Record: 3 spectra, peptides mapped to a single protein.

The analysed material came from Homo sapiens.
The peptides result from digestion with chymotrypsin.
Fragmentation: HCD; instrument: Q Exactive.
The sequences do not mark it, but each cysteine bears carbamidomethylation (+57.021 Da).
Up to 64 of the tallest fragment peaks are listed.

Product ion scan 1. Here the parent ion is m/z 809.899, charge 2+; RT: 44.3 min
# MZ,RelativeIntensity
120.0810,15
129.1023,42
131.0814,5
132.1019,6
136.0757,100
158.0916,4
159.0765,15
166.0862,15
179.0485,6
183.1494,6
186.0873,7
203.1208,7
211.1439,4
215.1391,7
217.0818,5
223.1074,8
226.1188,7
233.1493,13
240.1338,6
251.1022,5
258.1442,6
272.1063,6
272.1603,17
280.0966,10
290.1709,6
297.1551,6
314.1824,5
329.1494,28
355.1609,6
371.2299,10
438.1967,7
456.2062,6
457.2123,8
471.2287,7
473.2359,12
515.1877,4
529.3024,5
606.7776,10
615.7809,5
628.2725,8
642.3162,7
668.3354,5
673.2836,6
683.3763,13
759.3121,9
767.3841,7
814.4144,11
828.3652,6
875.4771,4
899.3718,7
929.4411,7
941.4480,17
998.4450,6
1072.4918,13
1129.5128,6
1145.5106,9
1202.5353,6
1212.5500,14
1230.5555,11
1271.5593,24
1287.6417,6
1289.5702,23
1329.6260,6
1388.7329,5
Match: NAKPQECLMGTVGTL
Reliability: confident, 99%
Labelled peaks: b8 = 941.4480 | y3-H2O = 272.1603 | b11-H2O = 1212.5500 | y2 = 233.1493 | b9 = 1072.4918 | b11 = 1230.5555 | b11-H2O²⁺ = 606.7776 | y4-H2O = 371.2299 | PQECLM internal = 759.3121 | PQECL internal = 628.2725 | y2-H2O = 215.1391 | b8²⁺ = 471.2287 | b2 = 186.0873 | b12 = 1329.6260 | PQE internal = 355.1609 | y3 = 290.1709 | y1 = 132.1019 | b3-NH3 = 297.1551 | b10 = 1129.5128 | GTV internal = 258.1442 | GTV-H2O internal = 240.1338 | b7 = 828.3652 | b11²⁺ = 615.7809 | b3 = 314.1824 | y6-H2O = 529.3024 | b6 = 668.3354 | a2 = 158.0916 | PQEC internal = 515.1877

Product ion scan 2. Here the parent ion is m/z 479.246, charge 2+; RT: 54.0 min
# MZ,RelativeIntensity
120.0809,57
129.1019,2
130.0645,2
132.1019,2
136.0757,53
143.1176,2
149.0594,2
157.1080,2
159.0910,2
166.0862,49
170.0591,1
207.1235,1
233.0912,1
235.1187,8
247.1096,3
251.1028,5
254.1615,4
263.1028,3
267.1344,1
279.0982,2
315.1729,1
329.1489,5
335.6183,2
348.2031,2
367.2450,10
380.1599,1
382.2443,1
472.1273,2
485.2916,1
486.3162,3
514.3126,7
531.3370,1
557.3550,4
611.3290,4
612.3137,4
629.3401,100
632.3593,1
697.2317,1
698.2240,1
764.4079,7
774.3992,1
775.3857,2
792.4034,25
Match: RPLFDYF
Reliability: confident, 99%
Labelled peaks: b5 = 629.3401 | imm(F) = 120.0809 | imm(Y) = 136.0757 | y1 = 166.0862 | b6 = 792.4034 | b3 = 367.2450 | a6 = 764.4079 | b4 = 514.3126 | DY-CO internal = 251.1028 | y2 = 329.1489 | b2 = 254.1615 | b5-H2O = 611.3290 | b5-NH3 = 612.3137 | FD internal = 263.1028 | a4 = 486.3162 | DY internal = 279.0982 | b6-H2O = 774.3992 | b5²⁺ = 315.1729

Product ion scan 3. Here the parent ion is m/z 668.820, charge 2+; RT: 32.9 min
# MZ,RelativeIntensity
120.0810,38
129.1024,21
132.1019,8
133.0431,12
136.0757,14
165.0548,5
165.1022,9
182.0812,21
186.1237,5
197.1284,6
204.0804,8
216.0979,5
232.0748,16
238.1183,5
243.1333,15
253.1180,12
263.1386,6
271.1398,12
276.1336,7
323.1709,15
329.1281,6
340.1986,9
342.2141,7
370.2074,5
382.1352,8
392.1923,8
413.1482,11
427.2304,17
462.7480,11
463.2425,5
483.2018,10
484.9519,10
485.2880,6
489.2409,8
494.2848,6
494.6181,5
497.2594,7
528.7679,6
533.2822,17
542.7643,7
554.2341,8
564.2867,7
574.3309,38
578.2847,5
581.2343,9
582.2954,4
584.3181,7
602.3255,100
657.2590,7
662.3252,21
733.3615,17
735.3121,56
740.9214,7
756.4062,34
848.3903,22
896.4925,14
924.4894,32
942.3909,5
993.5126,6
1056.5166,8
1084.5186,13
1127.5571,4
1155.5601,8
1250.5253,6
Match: TRGSSLPGPACAY
Reliability: confident, 99%
Labelled peaks: b6 = 602.3255 | y7 = 735.3121 | a6 = 574.3309 | b8 = 756.4062 | b10 = 924.4894 | y8 = 848.3903 | y1 = 182.0812 | b9²⁺ = 427.2304 | AC internal = 232.0748 | PGPA internal = 323.1709 | a10 = 896.4925 | imm(Y) = 136.0757 | b11 = 1084.5186 | y2 = 253.1180 | imm(C(cam)) = 133.0431 | b10²⁺ = 462.7480 | y3 = 413.1482 | PGPAC internal = 483.2018 | y5 = 581.2343 | b12 = 1155.5601 | b5 = 489.2409 | AC-CO internal = 204.0804 | b6-H2O = 584.3181 | b11²⁺ = 542.7643 | PAC internal = 329.1281 | b12²⁺ = 578.2847 | a12 = 1127.5571
Apparently also in the isolation window: FQDEHVADSENAENRPF (3+), giving y2 = 263.1386 | b2 = 276.1336 | y4 = 533.2822 | b5 = 657.2590 | y5 = 662.3252 | y6 = 733.3615 | b8 = 942.3909

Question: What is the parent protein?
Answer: Isoleucine--tRNA ligase, cytoplasmic (IARS1, P41252).

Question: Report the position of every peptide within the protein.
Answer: RPLFDYF (290-296), TRGSSLPGPACAY (1070-1082), NAKPQECLMGTVGTL (1180-1194).

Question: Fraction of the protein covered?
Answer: Of the 1262 residues in the protein, the peptides cover 35, or 3%.